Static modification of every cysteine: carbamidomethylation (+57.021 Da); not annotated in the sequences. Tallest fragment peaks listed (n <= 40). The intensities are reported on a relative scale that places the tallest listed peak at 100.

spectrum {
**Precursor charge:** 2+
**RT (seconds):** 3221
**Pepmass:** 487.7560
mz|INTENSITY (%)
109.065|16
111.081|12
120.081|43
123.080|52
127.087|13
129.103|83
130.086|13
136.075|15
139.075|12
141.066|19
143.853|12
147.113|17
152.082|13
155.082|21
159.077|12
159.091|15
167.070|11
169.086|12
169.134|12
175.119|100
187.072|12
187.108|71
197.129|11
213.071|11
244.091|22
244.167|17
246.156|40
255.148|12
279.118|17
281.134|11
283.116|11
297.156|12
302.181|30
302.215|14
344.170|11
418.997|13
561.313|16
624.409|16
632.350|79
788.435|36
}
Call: ADGVASLWR - 0.98
Chemical formula: C43H67N13O13; Mass error: -0.7 ppm; Explained intensity: 31%; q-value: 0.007; From protein: Uncharacterized protein (PHATRDRAFT_49764, B7GBT9); Protein positions: 242-250; Species: Phaeodactylum tricornutum; Order taken from the database: A1-D2, S6-W8
Interpreted peaks: a2 at 159.077, imm. W at 159.091, y1 at 175.119, b2 at 187.072, b3 at 244.091, y2-NH3 at 344.170, y4 at 561.313, y5 at 632.350, y7 at 788.435

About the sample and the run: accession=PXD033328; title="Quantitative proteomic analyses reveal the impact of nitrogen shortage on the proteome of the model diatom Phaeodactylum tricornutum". Taxonomy: Phaeodactylum tricornutum. 20 µg protein stacked in NuPAGE gel, in-gel trypsin digestion, tip-based strong cation exchange into 4 fractions, C18 desalting; nanoLC (Reprosil C18, 140 min gradient) on Q Exactive HF, data-dependent MS/MS. The sample: strain: Pt1 CCMP2561; material: cells; time: 7 days. Digested with trypsin. Tandem mass spectra were obtained on Q Exactive HF by means of HCD fragmentation.